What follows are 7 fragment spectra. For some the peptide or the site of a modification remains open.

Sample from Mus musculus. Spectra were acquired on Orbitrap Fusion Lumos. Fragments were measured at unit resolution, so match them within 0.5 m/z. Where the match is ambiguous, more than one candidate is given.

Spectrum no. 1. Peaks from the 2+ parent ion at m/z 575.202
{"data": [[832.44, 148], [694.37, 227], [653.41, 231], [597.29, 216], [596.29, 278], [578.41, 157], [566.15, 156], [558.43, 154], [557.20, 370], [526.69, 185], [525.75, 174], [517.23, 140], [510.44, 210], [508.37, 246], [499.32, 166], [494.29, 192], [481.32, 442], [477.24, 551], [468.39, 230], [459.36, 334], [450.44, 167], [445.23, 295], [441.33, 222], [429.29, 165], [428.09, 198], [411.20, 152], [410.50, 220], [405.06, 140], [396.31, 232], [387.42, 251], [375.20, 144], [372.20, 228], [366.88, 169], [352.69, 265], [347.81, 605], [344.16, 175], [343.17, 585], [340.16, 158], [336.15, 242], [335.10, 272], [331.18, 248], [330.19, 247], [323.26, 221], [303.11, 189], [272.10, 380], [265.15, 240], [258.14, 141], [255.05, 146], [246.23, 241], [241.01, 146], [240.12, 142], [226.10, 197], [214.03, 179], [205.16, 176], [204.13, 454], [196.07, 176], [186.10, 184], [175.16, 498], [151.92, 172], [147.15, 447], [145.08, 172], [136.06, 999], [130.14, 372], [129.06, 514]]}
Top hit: GSSS[Phospho]GPSS[Phospho]PAR
Confidence in the match: 0.40
Other contenders: GSS[Phospho]SGPSS[Phospho]PAR (confidence 0.35); GS[Phospho]SSGPSS[Phospho]PAR (confidence 0.05); GSSS[Phospho]GPS[Phospho]SPAR (confidence 0.05)
Measured neutral mass: 1148.389 Da
Peak assignments under the best match: {"b2": 145.08, "y1": 175.16, "a3": 204.13, "b3-H2O": 214.03, "y2": 246.23, "y3": 343.17, "y6 2+": 347.81, "y5-H3PO4": 499.32, "precursor-H2O 2+": 566.15, "y6-H3PO4": 596.29, "y7-H3PO4": 653.41, "y6": 694.37}

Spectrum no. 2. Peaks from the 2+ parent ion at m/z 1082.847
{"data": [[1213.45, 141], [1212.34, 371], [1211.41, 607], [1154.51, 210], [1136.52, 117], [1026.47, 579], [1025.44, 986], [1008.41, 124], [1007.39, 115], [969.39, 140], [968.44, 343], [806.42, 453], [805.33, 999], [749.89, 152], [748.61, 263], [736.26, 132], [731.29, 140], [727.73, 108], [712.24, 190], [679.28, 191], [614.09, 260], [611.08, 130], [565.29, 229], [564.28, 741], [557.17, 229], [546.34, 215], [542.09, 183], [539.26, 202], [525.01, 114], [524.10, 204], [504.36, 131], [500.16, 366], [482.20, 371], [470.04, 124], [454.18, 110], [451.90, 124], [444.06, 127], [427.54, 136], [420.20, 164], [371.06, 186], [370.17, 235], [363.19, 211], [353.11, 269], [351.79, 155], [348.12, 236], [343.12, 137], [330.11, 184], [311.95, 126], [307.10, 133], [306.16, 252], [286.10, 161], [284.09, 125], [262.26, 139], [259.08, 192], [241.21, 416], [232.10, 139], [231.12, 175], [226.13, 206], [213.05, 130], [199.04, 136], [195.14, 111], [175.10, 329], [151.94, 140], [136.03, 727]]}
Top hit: EEEGDS[Phospho]EGEGYGS[Phospho]DSNTSR
Confidence in the match: 0.95
Molecular formula: C76H115N23O47P2; Measured neutral mass: 2163.679 Da; Order not shown by the fragments: E3-S13, S15-N16
Peak assignments: {"Y immonium": 136.03, "y1": 175.10, "a2": 231.12, "b2-H2O": 241.21, "b2": 259.08, "y2": 262.26, "y3": 363.19, "b3-H2O": 370.17, "b5-H2O": 542.09, "y5-H2O": 546.34, "y5": 564.28, "y5 iso1": 565.29, "y6": 679.28, "y8-H3PO4": 805.33, "y8-H3PO4 iso1": 806.42, "y9-H3PO4": 968.44, "y9-H3PO4 iso1": 969.39, "y10-H3PO4": 1025.44, "y10-H3PO4 iso1": 1026.47, "y11-H3PO4": 1154.51, "y12-H3PO4": 1211.41, "y12-H3PO4 iso1": 1212.34}

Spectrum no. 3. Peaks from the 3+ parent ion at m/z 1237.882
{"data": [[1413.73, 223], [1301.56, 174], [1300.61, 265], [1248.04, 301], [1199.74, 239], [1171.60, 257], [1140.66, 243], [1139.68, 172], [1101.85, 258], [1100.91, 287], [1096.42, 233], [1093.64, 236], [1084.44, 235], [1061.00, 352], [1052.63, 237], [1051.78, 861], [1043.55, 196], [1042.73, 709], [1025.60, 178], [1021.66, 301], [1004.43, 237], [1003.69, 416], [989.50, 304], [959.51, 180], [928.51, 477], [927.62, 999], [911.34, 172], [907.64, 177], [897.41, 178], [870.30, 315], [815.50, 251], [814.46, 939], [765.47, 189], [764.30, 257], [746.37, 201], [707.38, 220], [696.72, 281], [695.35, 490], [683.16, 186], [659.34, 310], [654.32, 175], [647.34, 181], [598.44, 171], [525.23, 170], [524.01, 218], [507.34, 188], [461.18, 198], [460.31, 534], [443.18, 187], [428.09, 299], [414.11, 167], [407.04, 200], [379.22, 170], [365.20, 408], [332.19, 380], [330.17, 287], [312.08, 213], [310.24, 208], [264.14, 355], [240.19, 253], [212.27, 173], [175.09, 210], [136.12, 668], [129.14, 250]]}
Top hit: no confident match
Measured neutral mass: 3710.624 Da

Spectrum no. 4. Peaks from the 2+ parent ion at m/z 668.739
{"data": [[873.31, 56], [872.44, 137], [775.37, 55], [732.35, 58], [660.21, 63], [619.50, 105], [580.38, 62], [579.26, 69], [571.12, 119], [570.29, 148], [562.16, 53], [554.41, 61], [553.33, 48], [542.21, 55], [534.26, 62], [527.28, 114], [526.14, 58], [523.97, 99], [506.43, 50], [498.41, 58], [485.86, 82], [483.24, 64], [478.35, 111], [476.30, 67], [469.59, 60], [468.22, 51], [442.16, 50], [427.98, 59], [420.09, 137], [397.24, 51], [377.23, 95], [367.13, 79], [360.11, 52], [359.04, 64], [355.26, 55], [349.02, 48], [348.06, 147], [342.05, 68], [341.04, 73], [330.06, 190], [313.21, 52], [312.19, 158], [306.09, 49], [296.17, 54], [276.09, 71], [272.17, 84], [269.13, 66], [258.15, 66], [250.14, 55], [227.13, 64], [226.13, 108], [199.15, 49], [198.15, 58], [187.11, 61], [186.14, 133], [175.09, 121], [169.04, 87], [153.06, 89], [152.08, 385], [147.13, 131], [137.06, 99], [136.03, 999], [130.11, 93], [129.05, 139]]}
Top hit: ANT[Phospho]PDS[Phospho]DVTEK
Confidence in the match: 0.98
Molecular formula: C47H79N13O28P2; Measured neutral mass: 1335.463 Da; Order not shown by the fragments: A1-N2, P4-D5, S6-D7
Peak assignments: {"y1-H2O": 129.05, "y1": 147.13, "b2-NH3": 169.04, "b2": 186.14, "y2-H2O": 258.15, "b3-H3PO4": 269.13, "y2": 276.09, "b3": 367.13, "y3": 377.23, "y4": 476.30, "y8 2+": 485.86, "y9-H3PO4 2+": 527.28, "b5-NH3": 562.16, "b5": 579.26, "y7-H3PO4": 775.37, "y8-H3PO4": 872.44}

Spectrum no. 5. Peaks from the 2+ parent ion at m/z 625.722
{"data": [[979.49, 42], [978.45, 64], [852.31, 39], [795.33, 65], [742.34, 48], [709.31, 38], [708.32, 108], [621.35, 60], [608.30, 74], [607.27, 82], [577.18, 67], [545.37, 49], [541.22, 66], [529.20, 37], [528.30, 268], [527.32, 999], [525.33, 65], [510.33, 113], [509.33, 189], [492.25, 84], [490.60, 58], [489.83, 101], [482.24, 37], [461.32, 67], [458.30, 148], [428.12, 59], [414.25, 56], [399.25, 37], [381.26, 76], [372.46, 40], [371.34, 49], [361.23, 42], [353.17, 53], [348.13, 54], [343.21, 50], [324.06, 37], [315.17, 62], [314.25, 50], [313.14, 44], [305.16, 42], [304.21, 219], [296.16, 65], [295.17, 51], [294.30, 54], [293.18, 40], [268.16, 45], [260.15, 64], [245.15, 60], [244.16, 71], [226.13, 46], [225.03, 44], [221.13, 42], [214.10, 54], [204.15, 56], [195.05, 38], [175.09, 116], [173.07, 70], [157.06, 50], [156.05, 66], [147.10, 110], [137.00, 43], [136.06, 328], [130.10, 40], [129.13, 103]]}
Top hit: SSGS[Phospho]GSSMADER
Confidence in the match: 0.40
Other contenders: S[Phospho]SGSGSSMADER (confidence 0.30); SS[Phospho]GSGSSMADER (confidence 0.25)
Measured neutral mass: 1249.429 Da
Peak assignments under the best match: {"a2": 147.10, "b2 or y1": 175.09, "a3": 204.15, "b3-H2O": 214.10, "y2": 304.21, "a5": 428.12, "y10-H3PO4 2+": 489.83, "y5": 621.35, "y6": 708.32, "y6 iso1": 709.31, "y7": 795.33, "y8": 852.31}

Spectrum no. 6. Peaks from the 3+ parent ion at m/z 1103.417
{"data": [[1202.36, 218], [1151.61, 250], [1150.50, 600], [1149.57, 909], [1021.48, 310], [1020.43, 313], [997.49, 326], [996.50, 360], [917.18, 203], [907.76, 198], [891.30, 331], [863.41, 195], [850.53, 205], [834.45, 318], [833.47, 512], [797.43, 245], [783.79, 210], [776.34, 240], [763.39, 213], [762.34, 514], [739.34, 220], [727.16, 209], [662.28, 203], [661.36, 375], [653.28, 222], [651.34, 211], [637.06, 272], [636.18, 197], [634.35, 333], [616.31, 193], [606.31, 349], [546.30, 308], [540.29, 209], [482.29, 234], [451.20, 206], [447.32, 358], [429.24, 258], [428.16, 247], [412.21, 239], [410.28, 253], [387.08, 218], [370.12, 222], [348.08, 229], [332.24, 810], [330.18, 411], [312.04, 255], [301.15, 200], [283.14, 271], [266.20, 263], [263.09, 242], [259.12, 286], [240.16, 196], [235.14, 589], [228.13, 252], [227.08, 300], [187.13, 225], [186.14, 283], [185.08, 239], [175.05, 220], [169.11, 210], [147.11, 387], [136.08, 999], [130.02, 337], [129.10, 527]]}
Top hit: DFFSHQEEEIEEDS[Phospho]DLS[Phospho]DYGDDVDGKK
Confidence in the match: 0.98
Molecular formula: C133H192N32O63P2; Measured neutral mass: 3307.229 Da; Order not shown by the fragments: D1-F2, S4-H5, I10-D18, G25-K26
Peak assignments: {"y1-H2O": 129.10, "Y immonium": 136.08, "y1": 147.11, "a2": 235.14, "b2": 263.09, "y3": 332.24, "b3": 410.28, "y4-H2O": 429.24, "y4": 447.32, "y5": 546.30, "b5-H2O": 616.31, "b5": 634.35, "y6": 661.36, "y6 iso1": 662.28, "b6": 762.34, "b6 iso1": 763.39, "y7": 776.34, "y8": 833.47, "y8 iso1": 834.45, "a7": 863.41, "b7": 891.30, "y9": 996.50, "b8": 1020.43, "b9": 1149.57, "b9 iso1": 1150.50}

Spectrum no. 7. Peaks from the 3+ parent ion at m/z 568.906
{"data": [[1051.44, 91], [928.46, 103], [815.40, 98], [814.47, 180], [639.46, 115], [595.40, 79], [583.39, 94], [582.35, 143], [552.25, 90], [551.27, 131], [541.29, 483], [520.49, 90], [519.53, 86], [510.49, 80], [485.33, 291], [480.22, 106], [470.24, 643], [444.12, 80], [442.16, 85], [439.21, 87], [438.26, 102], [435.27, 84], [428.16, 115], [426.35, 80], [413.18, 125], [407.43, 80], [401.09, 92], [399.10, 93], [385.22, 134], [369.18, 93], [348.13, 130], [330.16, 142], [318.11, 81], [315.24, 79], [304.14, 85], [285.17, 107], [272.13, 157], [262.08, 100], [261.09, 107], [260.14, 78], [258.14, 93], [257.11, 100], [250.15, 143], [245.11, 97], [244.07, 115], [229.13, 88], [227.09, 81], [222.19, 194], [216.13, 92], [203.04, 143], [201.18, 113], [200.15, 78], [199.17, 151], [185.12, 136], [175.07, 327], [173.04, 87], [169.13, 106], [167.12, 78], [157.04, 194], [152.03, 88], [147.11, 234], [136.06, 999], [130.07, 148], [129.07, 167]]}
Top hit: SDGSNFANYS[Phospho]PPVNR
Confidence in the match: 0.99
Molecular formula: C69H102N21O28P; Measured neutral mass: 1703.696 Da; Order not shown by the fragments: S1-D2, S4-S10, P12-N14
Peak assignments: {"Y immonium": 136.06, "y1": 175.07, "b2-H2O": 185.12, "b2": 203.04, "b3": 260.14, "y2-NH3": 272.13, "b5-NH3": 444.12, "y4": 485.33, "y5": 582.35}